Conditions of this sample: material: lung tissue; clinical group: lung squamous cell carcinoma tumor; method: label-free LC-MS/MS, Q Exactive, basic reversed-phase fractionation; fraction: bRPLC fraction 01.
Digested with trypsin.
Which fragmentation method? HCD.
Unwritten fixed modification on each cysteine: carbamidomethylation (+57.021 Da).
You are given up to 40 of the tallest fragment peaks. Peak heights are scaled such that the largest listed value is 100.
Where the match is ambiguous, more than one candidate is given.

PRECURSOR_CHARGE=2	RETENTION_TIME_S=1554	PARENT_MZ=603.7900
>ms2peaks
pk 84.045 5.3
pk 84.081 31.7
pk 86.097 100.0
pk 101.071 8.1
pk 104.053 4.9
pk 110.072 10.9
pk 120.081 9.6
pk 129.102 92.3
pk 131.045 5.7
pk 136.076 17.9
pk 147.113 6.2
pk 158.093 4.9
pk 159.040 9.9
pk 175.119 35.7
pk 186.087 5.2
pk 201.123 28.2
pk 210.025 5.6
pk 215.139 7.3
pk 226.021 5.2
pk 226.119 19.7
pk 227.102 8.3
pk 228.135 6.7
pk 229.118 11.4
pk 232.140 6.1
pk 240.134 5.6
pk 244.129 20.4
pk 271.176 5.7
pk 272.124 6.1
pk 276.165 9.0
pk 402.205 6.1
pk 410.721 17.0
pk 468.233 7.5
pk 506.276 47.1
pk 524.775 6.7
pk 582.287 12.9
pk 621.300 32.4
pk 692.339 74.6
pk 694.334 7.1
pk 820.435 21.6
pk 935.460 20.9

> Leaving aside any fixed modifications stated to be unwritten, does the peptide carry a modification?
Yes. Modification(s): carbamylation on the N-terminus.

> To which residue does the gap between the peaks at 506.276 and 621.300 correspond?
A gap of 115.024 fits aspartate (D), residue mass 115.027.

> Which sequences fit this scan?
[Carbamyl]-DLDKADSMIR, almost certain

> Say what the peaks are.
175.119 is y1, 506.276 is y4, 621.300 is y5, 692.339 is y6, 820.435 is y7, 410.721 is y7^2+, 935.460 is y8, 468.233 is y8^2+, 524.775 is y9^2+, 159.040 is b1, 272.124 is b2, 158.093 is y1-NH3, 271.176 is y2-NH3, 402.205 is y7-NH3^2+, 131.045 is a1, 244.129 is a2, 201.123 is int. LD-CO, 229.118 is int. LD, 84.081 is Imm-K-NH3, 86.097 is Imm-L/I, 104.053 is Imm-M

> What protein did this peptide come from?
Plectin (PLEC, Q15149), residues 578 to 587.

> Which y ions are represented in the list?
y1, y4, y5, y6, y7, y8 and y9.

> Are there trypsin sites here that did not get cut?
Missed sites: 1, after K4.